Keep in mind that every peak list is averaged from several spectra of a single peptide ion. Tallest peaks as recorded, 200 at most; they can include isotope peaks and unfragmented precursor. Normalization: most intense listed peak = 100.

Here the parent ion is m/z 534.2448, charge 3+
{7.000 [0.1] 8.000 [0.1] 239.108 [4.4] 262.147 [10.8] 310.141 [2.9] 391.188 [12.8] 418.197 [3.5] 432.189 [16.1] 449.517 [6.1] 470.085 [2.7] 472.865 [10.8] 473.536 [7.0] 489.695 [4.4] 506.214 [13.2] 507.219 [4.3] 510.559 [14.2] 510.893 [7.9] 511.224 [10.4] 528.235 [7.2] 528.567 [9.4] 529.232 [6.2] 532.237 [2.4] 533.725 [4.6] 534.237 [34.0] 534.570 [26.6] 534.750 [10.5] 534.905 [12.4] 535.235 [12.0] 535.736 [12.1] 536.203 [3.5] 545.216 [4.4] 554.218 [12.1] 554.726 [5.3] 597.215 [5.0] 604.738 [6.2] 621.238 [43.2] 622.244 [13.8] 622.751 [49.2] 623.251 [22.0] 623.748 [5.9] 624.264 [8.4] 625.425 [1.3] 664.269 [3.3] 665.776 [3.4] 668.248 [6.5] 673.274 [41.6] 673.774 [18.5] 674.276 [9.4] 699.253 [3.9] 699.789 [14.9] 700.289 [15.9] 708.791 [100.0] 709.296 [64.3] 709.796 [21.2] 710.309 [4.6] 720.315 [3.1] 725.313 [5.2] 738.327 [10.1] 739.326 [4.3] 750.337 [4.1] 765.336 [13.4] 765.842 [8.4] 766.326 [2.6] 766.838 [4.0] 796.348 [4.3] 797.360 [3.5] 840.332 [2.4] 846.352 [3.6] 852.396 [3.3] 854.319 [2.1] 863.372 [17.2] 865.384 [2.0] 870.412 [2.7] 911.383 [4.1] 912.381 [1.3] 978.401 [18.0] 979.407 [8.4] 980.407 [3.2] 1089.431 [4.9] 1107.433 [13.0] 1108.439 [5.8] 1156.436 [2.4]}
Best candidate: ALATHEDGGKDDESR
Estimated probability: 99%
Not ruled out: none
Mods: none
Chemical formula: C63H101N21O28
Share of listed intensity explained: 85%
Stretches of unproven order: G8-K10, S14-R15
Labelled peaks: 262.147 is y2 | 391.188 is y3 | 506.214 is y4 | 621.238 is y5 | 863.372 is y8 | 432.189 is y8²⁺ | 978.401 is y9 | 489.695 is y9²⁺ | 1107.433 is y10 | 554.218 is y10²⁺ | 622.751 is y11²⁺ | 673.274 is y12²⁺ | 708.791 is y13²⁺ | 472.865 is y13³⁺ | 765.336 is y14²⁺ | 510.559 is y14³⁺ | 738.327 is b7 | 846.352 is y8-NH3 | 1089.431 is y10-H2O | 545.216 is y10-H2O²⁺ | 664.269 is y12-H2O²⁺ | 699.789 is y13-H2O²⁺ | 720.315 is b7-H2O | 528.235 is parent-H2O³⁺ | 528.567 is parent-NH3³⁺ | 534.237 is parent³⁺ | 239.108 is TH internal | 310.141 is ATH internal | 507.219 is y4 M+1 | 510.893 is y14³⁺ M+1 | 511.224 is y14³⁺ M+2 | 534.570 is parent³⁺ M+1 | 534.905 is parent³⁺ M+2 | 535.235 is parent³⁺ M+3 | 554.726 is y10²⁺ M+1 | 622.244 is y5 M+1 | 623.251 is y11²⁺ M+1 | 623.748 is y11²⁺ M+2 | 673.774 is y12²⁺ M+1 | 674.276 is y12²⁺ M+2 | 700.289 is y13-H2O²⁺ M+1 | 709.296 is y13²⁺ M+1 | 709.796 is y13²⁺ M+2 | 710.309 is y13²⁺ M+3 | 739.326 is b7 M+1 | 765.842 is y14²⁺ M+1 | 979.407 is y9 M+1 | 980.407 is y9 M+2 | 1108.439 is y10 M+1

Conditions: Sample source (organism): Zea mays. Fragmentation mode: CID.